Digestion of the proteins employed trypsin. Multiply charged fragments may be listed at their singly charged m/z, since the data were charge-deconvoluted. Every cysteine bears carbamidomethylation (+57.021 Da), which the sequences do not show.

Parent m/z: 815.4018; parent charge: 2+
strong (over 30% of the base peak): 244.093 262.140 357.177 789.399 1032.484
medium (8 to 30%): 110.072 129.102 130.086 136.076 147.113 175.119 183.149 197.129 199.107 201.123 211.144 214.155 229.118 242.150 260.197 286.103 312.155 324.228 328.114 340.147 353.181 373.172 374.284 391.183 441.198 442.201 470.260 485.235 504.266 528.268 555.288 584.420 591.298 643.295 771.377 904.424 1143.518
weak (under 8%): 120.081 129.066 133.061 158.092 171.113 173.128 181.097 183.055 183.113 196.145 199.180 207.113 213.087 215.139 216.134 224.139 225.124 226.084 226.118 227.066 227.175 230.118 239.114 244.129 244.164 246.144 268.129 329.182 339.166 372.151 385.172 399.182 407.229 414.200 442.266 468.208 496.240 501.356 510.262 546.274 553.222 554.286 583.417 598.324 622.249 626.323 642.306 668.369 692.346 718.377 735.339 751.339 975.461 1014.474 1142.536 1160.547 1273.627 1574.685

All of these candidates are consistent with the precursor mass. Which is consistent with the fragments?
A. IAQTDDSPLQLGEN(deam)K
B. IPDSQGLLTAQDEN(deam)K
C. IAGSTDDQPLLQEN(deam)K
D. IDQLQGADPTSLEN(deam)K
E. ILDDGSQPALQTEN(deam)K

Chosen: D (IDQLQGADPTSLEN(deam)K).

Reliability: 99%
Annotation: 129.07 = int(GA); 129.10 = y1-H2O; 130.09 = y1-NH3; 147.11 = y1; 171.11 = int(PT-CO); 181.10 = int(PT-H2O); 199.11 = int(PT); 201.12 = a2; 213.09 = int(DP); 214.16 = int(QL-CO); 229.12 = b2; 242.15 = int(QL); 244.09 = int(DQ); 244.13 = y2-H2O; 262.14 = y2; 329.18 = a3; 339.17 = b3-H2O; 340.15 = b3-NH3; 357.18 = b3; 372.15 = int(QGAD); 373.17 = y3-H2O; 385.17 = int(ADPT); 391.18 = y3; 442.27 = a4; 470.26 = b4; 485.24 = int(DQLQ); 504.27 = y4; 528.27 = int(PTSLE); 591.30 = y5; 598.32 = b5; 643.30 = int(PTSLEN(deam)); 692.35 = y6; 789.40 = y7; 904.42 = y8; 975.46 = y9; 1014.47 = y10-H2O; 1032.48 = y10; 1142.54 = y11-H2O; 1143.52 = y11-NH3; 1160.55 = y11; 1273.63 = y12